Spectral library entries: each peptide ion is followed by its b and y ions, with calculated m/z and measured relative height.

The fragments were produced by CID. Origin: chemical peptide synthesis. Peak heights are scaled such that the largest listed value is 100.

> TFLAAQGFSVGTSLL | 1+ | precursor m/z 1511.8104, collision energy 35
1022.531,100 (b10)
836.430,85 (b8)
1079.552,74 (b11)
1079.573,74 (y11)
1180.600,71 (b12)
1380.716,57 (b14)
880.477,49 (y9)
1008.536,44 (y10)
923.462,41 (b9)
689.362,30 (b7)
823.456,28 (y8)
1267.632,28 (b13)
1263.694,27 (y13)
676.388,22 (y7)
632.340,20 (b6)
589.356,20 (y6)
1150.610,15 (y12)
504.282,10 (b5)
490.287,4 (y5)
433.245,1 (b4)
433.266,1 (y4)
1410.763,1 (y14)

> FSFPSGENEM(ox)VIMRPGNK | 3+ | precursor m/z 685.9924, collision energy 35
837.901,100 (y15^2)
911.435,21 (y16^2)
789.374,7 (y14^2)
955.432,5 (b17^2)
954.951,3 (y17^2)
914.524,3 (y8)
235.108,2 (b2)
745.858,1 (y13^2)
479.229,1 (b4)
382.176,1 (b3)
571.331,1 (y5)
652.826,1 (y11^2)
898.411,1 (b16^2)
717.347,1 (y12^2)
623.282,1 (b6)
531.283,1 (y9^2)
415.230,1 (y4)
595.805,1 (y10^2)
457.766,1 (y8^2)
752.325,1 (b7)
566.261,1 (b5)
821.374,1 (b14^2)
815.456,1 (y7)
866.368,1 (b8)
995.411,1 (b9)
318.177,1 (y3)
208.119,1 (y4^2)
1061.559,1 (y9)
261.156,1 (y2)
1190.602,1 (y10)
408.231,1 (y7^2)
702.372,1 (y6)
286.169,1 (y5^2)

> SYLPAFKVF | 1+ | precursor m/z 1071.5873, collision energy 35
906.508,100 (b8)
708.408,35 (y6)
679.345,13 (b6)
540.318,9 (y4)
821.492,7 (y7)
807.440,6 (b7)
532.277,5 (b5)
393.250,4 (y3)
611.355,1 (y5)
984.555,1 (y8)
364.187,1 (b3)